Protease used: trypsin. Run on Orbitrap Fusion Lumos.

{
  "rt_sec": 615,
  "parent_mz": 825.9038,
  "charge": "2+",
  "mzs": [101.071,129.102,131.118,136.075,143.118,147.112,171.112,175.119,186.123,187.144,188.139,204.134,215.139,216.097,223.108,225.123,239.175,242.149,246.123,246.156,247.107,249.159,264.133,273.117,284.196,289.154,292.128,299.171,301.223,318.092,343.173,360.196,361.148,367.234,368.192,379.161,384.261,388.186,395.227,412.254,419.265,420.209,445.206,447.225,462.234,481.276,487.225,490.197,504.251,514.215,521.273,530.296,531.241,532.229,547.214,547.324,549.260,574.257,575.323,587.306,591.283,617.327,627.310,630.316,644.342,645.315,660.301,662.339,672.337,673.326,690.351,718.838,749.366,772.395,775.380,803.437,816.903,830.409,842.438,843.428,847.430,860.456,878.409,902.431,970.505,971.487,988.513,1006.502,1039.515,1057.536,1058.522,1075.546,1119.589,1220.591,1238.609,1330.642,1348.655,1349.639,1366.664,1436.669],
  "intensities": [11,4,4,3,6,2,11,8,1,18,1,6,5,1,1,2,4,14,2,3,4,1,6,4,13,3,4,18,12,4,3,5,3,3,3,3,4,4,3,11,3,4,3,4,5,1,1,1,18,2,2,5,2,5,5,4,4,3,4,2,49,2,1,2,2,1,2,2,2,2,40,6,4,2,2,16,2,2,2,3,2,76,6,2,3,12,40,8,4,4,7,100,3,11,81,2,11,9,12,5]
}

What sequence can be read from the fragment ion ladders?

The precursor ion (m/z 825.9038, charge 2+) has a neutral mass of 1649.793 Da.

y ladder as read from the C-terminus, with water plus a proton (19.018) as the base:
y1 147.112: +128.094 = K
y2 204.134: +57.022 = G
y4 420.209: +216.075 = maybe D + T, or E + S; order not shown
y6 662.339: +242.130 = maybe E + L/I, or K + N; order not shown
y7 749.366: +87.027 = S
y8 878.409: +129.043 = E
y9 1006.502: +128.093 = K
y10 1119.589: +113.087 = L/I
y12 1349.639: +230.050 = tentatively D + D
y13 1436.669: +87.030 = S
Gap between the last y ion and the whole peptide (MH+): 214.13 = maybe L/I + T; order not shown

b ladder as read from the N-terminus, with a proton (1.007) as the base:
b2 215.139: +214.132 = maybe L/I + T; order not shown
b? 532.229: +317.090 = an open gap
b? 645.315: +113.086 = L/I

Partial sequence: <214.132>S<230.050>LKES<242.130><216.075>GK. Each L may be isoleucine.

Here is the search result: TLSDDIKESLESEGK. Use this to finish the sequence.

214.132 = TL (calculated 214.132)
230.050 = DD (calculated 230.054)
242.130 = LE (calculated 242.127)
216.075 = SE (calculated 216.075)
Whole peptide: calculated 1649.800 Da, measured 1649.793.

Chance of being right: 99%
Peak annotations:
  187.144 a2
  1349.639 y12
  1006.502 y9
  718.838 y13++
  204.134 y2
  878.409 y8
  215.139 b2
  1436.669 y13
  532.229 b5
  420.209 y4
  749.366 y7
  129.102 y1-H2O
  1119.589 y10
  662.339 y6
  514.215 b5-H2O
  816.903 parent-H2O++
  775.380 y14++
  531.241 y5-H2O
  147.112 y1
  645.315 b6
  186.123 y2-H2O
Further peaks fit a co-eluting peptide: LGLQYSQGLVSGSNAR, 2+, precursor 825.44. Ions: b2 171.112, y1 175.119, y2 246.156, b3 284.196, y3 360.196, b4 412.254, y5 504.251, y6 591.283, y7 690.351, y8 803.437, b8 847.430, y9 860.456, y10 988.513, y11 1075.546, y12 1238.609, y13 1366.664